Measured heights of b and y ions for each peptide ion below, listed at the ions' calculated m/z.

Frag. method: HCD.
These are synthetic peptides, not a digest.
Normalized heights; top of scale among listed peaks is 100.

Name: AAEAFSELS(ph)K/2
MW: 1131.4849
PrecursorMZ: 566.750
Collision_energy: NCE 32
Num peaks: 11
143.081 100 b(2)
147.113 53 y(1)
272.124 59 b(3)
314.111 10 y(2)
343.161 16 b(4)
490.230 5 b(5)
556.238 10 y(4)
643.270 32 y(5)
790.338 28 y(6)
861.375 28 y(7)
990.418 9 y(8)

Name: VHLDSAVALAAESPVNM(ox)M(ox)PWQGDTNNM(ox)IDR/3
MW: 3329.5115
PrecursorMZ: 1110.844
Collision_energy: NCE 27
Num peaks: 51
175.119 24 y(1)
237.135 21 b(2)
290.146 21 y(2)
350.219 11 b(3)
403.230 16 y(3)
453.756 13 b(9)^2
465.246 10 b(4)
489.274 14 b(10)^2
524.793 6 b(11)^2
550.265 6 y(4)
552.278 6 b(5)
589.314 5 b(12)^2
590.257 5 y(10)^2
623.315 27 b(6)
632.830 5 b(13)^2
664.308 13 y(5)
683.296 5 y(11)^2
722.383 54 b(7)
730.891 3 b(15)^2
731.823 68 y(12)^2
778.351 14 y(6)
793.420 62 b(8)
805.340 14 y(13)^2
861.430 22 b(17)^2
878.858 11 y(14)^2
906.504 78 b(9)
934.948 8 b(18)^2
935.879 29 y(15)^2
977.541 79 b(10)
983.474 3 b(19)^2
994.426 16 y(8)
1033.940 81 y(17)^2
1048.579 35 b(11)
1051.447 100 y(9)
1076.514 5 b(20)^2
1077.456 36 y(18)^2
1140.543 5 b(21)^2
1141.977 6 y(19)^2
1177.621 38 b(12)
1179.506 33 y(10)
1213.015 11 y(21)^2
1264.653 51 b(13)
1305.075 5 y(23)^2
1365.585 10 y(11)
1460.774 17 b(15)
1462.638 71 y(12)
1464.652 13 b(27)^2
1574.817 6 b(16)
1609.673 11 y(13)
1721.853 6 b(17)
1868.888 8 b(18)

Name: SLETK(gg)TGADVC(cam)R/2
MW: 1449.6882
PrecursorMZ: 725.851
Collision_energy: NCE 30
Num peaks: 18
175.119 9 y(1)
201.123 31 b(2)
330.166 12 b(3)
335.150 11 y(2)
431.214 5 b(4)
434.218 18 y(3)
510.748 10 y(8)^2
549.245 15 y(4)
561.272 26 y(9)^2
620.282 10 y(5)
625.793 9 y(10)^2
673.352 9 b(5)
677.304 59 y(6)
774.399 4 b(6)
778.351 100 y(7)
1020.489 28 y(8)
1121.537 27 y(9)
1250.579 13 y(10)